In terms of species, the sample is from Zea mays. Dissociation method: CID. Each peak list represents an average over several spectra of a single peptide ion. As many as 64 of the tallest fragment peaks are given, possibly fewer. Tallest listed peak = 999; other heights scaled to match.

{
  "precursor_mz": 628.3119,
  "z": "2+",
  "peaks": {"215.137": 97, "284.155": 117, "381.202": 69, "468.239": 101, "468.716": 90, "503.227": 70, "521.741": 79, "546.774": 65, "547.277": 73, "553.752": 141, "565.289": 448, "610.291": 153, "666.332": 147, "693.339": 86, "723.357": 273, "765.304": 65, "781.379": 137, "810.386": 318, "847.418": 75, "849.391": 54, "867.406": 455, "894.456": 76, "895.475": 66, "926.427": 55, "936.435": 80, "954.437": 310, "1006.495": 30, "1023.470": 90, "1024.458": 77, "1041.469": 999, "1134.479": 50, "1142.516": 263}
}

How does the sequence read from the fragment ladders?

A neutral mass of 1254.609 Da follows from the precursor at m/z 628.3119 with charge 2+.

The y ladder begins at 19.018 (water plus a proton) and is read from the C-terminus:
y? 468.239: +449.221 = a gap, left open
y? 565.289: +97.050 = P
y? 666.332: +101.043 = T
y? 723.357: +57.025 = G
y? 810.386: +87.029 = S
y? 867.406: +57.020 = G
y? 954.437: +87.031 = S
y? 1041.469: +87.032 = S
y? 1142.516: +101.047 = T
The last y ion falls 113.10 short of MH+, which corresponds to L/I

Sequence with mass gaps: LTSSGSGTP[449.221]. Each L may be isoleucine.

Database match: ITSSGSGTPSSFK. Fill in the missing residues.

449.221 Da is SSFK, whose residues add up to 449.227.
Total: 1254.609 Da calculated, 1254.609 Da from the precursor.

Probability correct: 99%
Interpreted peaks:
468.239  y4
565.289  y5
666.332  y6
723.357  y7
810.386  y8
867.406  y9
954.437  y10
1041.469  y11
1142.516  y12
215.137  b2
547.277  y5-H2O
849.391  y9-H2O
936.435  y10-H2O
468.716  y10-H2O 2+
284.155  b3-H2O